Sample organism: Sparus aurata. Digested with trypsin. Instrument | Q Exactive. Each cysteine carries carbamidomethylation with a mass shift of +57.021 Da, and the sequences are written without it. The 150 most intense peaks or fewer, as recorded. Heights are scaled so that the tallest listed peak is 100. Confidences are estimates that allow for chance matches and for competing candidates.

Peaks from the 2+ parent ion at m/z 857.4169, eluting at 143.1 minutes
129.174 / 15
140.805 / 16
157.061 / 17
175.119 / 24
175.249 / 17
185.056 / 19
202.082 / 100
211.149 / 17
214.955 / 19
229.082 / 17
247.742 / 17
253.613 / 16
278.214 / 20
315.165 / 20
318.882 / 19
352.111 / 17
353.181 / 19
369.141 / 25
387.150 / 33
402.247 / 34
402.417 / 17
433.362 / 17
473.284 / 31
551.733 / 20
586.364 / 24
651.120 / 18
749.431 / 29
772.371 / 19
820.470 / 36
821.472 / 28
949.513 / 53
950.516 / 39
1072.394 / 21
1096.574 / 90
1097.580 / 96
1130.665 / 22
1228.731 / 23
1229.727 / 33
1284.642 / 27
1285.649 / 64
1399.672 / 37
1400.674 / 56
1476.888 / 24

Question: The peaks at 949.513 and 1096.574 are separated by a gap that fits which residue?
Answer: A difference of 147.061 is observed; it matches phenylalanine (F), residue mass 147.068.

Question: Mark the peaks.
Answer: {"175.119": "y1", "402.247": "y3", "473.284": "y4", "586.364": "y5", "749.431": "y6", "820.470": "y7", "949.513": "y8", "1096.574": "y9", "1284.642": "y11", "1399.672": "y12", "202.082": "b2", "315.165": "b3", "185.056": "b2-NH3", "821.472": "y7 isotope", "950.516": "y8 isotope", "1097.580": "y9 isotope", "1400.674": "y12 isotope"}

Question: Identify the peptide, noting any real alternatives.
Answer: SNIDGMFEAYIANLR, 0.99

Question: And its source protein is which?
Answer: Keratin 4 (LOC115583917, A0A671XAX9), residues 155 to 169 (shared; other genes: 1).

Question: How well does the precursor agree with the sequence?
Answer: The expected m/z is 857.4169, making the error 0.0 ppm.

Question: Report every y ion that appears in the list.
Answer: y1, y3, y4, y5, y6, y7, y8, y9, y11 and y12.